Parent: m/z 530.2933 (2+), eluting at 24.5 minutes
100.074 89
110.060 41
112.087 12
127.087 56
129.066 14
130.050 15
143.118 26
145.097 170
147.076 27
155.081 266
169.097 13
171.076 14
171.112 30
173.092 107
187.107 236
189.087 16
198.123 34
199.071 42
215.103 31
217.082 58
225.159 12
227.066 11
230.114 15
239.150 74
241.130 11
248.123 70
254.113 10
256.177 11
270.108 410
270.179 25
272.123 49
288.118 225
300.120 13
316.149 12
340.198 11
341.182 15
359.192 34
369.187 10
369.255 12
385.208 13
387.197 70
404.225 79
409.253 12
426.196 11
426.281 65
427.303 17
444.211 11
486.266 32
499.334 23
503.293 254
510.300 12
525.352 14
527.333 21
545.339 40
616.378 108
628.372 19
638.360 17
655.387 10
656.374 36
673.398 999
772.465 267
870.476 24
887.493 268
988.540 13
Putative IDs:
- ATDVGIVRTQ, very high
Modifications: none | Calculated monoisotopic mass: 1058.5720 Da | Cleavages seen: 9 of 9 | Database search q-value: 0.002 | Neutral mass: 1058.572 Da | Cleavage: one end was not made by the enzyme | Order taken from the database: none
Annotation:
100.074 89 none
110.060 41 none
112.087 12 R-NH3 immonium
127.087 56 none
129.066 14 y1-H2O
130.050 15 y1-NH3
143.118 26 int. GI-CO
145.097 170 a2
147.076 27 y1
155.081 266 b2-H2O
169.097 13 none
171.076 14 none
171.112 30 int. GI
173.092 107 b2
187.107 236 int. DV-CO
189.087 16 int. TD-CO
198.123 34 none
199.071 42 int. TD-H2O
215.103 31 int. DV
217.082 58 int. TD
225.159 12 none
227.066 11 none
230.114 15 y2-H2O
239.150 74 none
241.130 11 none
248.123 70 y2
254.113 10 none
256.177 11 int. VR
270.108 410 b3-H2O
270.179 25 int. VGI
272.123 49 int. DVG
288.118 225 b3
300.120 13 none
316.149 12 int. TDV
340.198 11 none
341.182 15 none
359.192 34 none
369.187 10 none
369.255 12 none
385.208 13 int. DVGI
387.197 70 y3-NH3
404.225 79 y3
409.253 12 none
426.196 11 b5-H2O
426.281 65 int. GIVR
427.303 17 none
444.211 11 b5
486.266 32 y4-NH3
499.334 23 none
503.293 254 y4
510.300 12 none
525.352 14 none
527.333 21 none
545.339 40 none
616.378 108 y5
628.372 19 none
638.360 17 none
655.387 10 y6-H2O
656.374 36 none
673.398 999 y6
772.465 267 y7
870.476 24 none
887.493 268 y8
988.540 13 y9

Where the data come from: Species of origin: Pseudomonas aeruginosa PAO1. Experimental condition: strain: MPAO1; extract: in-gel protease digest. Proteins were digested with chymotrypsin. Data were collected on Q Exactive HF.